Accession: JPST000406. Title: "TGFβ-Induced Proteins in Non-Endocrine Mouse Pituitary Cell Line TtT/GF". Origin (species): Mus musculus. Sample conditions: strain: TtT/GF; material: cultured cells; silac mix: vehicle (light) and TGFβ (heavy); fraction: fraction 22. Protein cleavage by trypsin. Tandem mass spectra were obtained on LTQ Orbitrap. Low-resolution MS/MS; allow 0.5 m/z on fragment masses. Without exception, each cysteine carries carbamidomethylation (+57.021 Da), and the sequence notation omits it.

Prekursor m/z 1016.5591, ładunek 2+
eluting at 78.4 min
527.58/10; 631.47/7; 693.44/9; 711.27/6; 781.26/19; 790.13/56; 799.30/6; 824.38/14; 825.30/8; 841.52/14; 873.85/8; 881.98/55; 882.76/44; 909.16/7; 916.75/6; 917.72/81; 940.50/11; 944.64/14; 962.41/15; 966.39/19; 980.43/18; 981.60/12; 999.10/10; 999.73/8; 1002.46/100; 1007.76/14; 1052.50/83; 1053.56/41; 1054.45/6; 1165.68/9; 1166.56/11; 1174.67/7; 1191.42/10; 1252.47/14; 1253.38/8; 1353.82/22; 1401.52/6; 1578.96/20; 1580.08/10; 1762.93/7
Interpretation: TPAPSPQTSLPNPITYLTK(+6)
Conf.: 99%
Elemental formula: C86[13C]6H148N22O29
Mass error: +2.6 ppm
Intensity explained: 66%
Cleavages seen: 10 of 18
Protein: NADH dehydrogenase [ubiquinone] 1 beta subcomplex subunit 10 (Ndufb10, Q9DCS9)
Location: 17-35
Protein's organism: Mus musculus
Precursor neutral mass: 2031.104 Da
Annotation: y9 at 1052.50, y17^2 at 917.72, y14^2 at 790.13, y16^2 at 881.98, y9+i at 1053.56, y12 at 1353.82, y14 at 1578.96, y18^2 at 966.39, b10 at 980.43, b10-18 at 962.41, precursor-18^2 at 1007.76, y7 at 841.52, y11 at 1252.47, y7-17 or y15-18^2 at 824.38, b10+i at 981.60, y14+i at 1580.08, b12 at 1191.42, y10 at 1165.68, y11+i at 1253.38, b12-17 at 1174.67, y16 at 1762.93, y5 at 631.47, b14 at 1401.52